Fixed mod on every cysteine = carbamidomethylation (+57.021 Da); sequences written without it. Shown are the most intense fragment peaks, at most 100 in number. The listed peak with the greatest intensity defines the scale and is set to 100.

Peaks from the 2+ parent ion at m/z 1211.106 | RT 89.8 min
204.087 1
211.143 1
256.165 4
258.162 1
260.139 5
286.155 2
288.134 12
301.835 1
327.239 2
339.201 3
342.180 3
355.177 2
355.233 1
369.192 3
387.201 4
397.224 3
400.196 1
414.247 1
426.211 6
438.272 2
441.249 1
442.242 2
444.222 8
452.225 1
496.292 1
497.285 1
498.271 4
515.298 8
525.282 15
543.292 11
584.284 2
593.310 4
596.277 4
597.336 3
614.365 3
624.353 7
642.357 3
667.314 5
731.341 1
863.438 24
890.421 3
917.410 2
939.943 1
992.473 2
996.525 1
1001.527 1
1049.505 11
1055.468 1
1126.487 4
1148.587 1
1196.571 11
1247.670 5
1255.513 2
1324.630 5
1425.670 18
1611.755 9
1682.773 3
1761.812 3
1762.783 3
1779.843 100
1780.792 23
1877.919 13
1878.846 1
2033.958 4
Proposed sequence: TWVGVVPAWTQFGEPVAGSYNR [99%]
Bond coverage: 16 of 21; From protein: Flavin-nucleotide-binding protein (SMACR_03861, A0A8S8ZK57); Residues: 209-230; Taxon: Sordaria macrospora; Observed mass: 2420.197 Da
Fragment annotation: 452.23: y3; 596.28: y5; 667.31: y6; 863.44: y8; 992.47: y9; 1049.51: y10; 1196.57: y11; 1324.63: y12; 1425.67: y13; 1611.76: y14; 1682.77: y15; 1779.84: y16; 890.42: y16 2+; 939.94: y17 2+; 288.13: b2; 387.20: b3; 444.22: b4; 543.29: b5; 642.36: b6; 996.53: b9; 1761.81: y16-H2O; 1762.78: y16-NH3; 369.19: b3-H2O; 426.21: b4-H2O; 525.28: b5-H2O; 624.35: b6-H2O; 260.14: a2; 515.30: a5; 614.37: a6; 256.17: internal-VGV; 258.16: internal-WV-CO; 286.16: internal-WV; 355.18: internal-PAW; 355.23: internal-VGVV; 442.24: internal-WVGV; 584.28: internal-PAWTQ

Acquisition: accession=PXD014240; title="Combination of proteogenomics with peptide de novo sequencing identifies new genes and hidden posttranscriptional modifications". The sample was taken from Sordaria macrospora. Sample conditions: strain: R19027 (wild type); genotype: wild type; genome: PRJNA391581; material: mycelium; time: 7 days; medium: BMM liquid medium; method: trypsin digestion, pH 8. The proteins underwent trypsin digestion.